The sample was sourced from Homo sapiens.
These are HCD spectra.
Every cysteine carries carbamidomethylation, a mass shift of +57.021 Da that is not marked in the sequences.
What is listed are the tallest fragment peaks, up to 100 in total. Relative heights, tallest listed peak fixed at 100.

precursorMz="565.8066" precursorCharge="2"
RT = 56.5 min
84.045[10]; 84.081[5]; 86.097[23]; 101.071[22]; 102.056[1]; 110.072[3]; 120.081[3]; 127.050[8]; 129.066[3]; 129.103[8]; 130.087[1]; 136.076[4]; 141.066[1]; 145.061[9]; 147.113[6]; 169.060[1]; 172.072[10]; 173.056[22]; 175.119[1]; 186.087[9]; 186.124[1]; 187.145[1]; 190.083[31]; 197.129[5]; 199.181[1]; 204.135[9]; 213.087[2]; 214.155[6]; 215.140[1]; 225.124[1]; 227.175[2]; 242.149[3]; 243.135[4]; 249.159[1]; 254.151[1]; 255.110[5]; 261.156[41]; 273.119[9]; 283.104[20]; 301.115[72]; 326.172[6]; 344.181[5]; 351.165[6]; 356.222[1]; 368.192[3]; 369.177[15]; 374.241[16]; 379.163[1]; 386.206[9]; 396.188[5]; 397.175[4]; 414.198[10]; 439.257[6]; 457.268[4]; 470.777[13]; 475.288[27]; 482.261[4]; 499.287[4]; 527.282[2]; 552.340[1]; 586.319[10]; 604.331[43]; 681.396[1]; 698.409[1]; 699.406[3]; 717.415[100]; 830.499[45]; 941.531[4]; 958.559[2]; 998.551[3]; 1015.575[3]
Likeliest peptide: N(deam)GQILETIGGK
ID confidence: almost certain
Mods: deamidation on N1; Chemical formula: C48H83N13O18; Theoretical neutral mass: 1129.5979 Da; Share of listed intensity explained: 84%; Source protein: Periostin (POSTN, Q15063); Position in protein: 445-455; Protein's organism: Homo sapiens; Order not shown by the fragments: none
Interpreted peaks: 84.045 Imm-E-H2O, 84.081 Imm-K-NH3, 86.097 Imm-L/I, 101.071 Imm-Q, 102.056 Imm-E, 129.103 y1-H2O, 130.087 y1-NH3, 145.061 a2, 147.113 y1, 173.056 b2, 186.087 internal GQ, 186.124 y2-H2O, 187.145 internal TI-CO, 197.129 internal TI-H2O, 199.181 internal IL-CO, 204.135 y2, 214.155 internal QI-CO, 215.140 internal TI, 225.124 internal LE-H2O, 227.175 internal IL, 242.149 internal QI, 243.135 internal LE, 261.156 y3, 273.119 a3, 283.104 b3-H2O, 301.115 b3, 326.172 internal LET-H2O, 344.181 internal LET, 374.241 y4, 386.206 a4, 396.188 b4-H2O, 397.175 b4-NH3, 414.198 b4, 457.268 internal ILET, 470.777 y9-H2O(2+), 475.288 y5, 499.287 y10-H2O(2+), 527.282 b5, 586.319 y6-H2O, 604.331 y6, 699.406 y7-H2O, 717.415 y7, 830.499 y8, 941.531 y9-NH3, 958.559 y9, 998.551 y10-NH3, 1015.575 y10